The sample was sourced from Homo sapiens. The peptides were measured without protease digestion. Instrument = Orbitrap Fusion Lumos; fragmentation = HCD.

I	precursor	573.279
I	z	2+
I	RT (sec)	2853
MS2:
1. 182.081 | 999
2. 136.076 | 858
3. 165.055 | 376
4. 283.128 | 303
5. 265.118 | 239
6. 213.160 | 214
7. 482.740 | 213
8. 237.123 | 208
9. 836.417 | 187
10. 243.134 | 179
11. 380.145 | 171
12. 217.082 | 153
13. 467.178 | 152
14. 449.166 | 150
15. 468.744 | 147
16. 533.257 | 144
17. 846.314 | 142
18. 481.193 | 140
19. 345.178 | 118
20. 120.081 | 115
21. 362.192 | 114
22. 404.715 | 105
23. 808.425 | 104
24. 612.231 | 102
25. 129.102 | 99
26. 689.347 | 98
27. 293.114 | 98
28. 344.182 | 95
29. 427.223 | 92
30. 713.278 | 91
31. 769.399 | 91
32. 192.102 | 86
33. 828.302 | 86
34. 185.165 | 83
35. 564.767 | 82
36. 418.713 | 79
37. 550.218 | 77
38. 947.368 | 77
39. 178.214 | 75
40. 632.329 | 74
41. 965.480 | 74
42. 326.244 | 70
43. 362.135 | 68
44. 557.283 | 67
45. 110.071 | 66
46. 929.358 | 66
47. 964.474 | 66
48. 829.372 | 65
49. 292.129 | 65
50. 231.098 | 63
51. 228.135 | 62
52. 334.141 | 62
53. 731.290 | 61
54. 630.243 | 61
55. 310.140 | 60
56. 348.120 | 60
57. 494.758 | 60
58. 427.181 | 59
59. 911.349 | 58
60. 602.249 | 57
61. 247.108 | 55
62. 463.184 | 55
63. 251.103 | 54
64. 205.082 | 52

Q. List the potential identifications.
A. [-17.0265]-QQHRVGFQY
Chance of being right: 0.99

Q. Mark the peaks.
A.
ion	m/z
y(1)	182.081
y(2)	310.140
y(6)	769.399
b(4)	533.257
b(5)	632.329
b(6)	689.347
b(6) 2+	345.178
b(7)	836.417
b(7) 2+	418.713
b(8)	964.474
b(8) 2+	482.740
y(2)-H2O	292.129
y(2)-NH3	293.114
a(7)	808.425
precursor-NH3 2+	564.767
Imm-H	110.071
Imm-F	120.081
Imm-Y	136.076
b(8) iso1	965.480

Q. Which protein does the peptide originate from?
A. YLP motif-containing protein 1 (YLPM1, P49750), residues 394 to 402.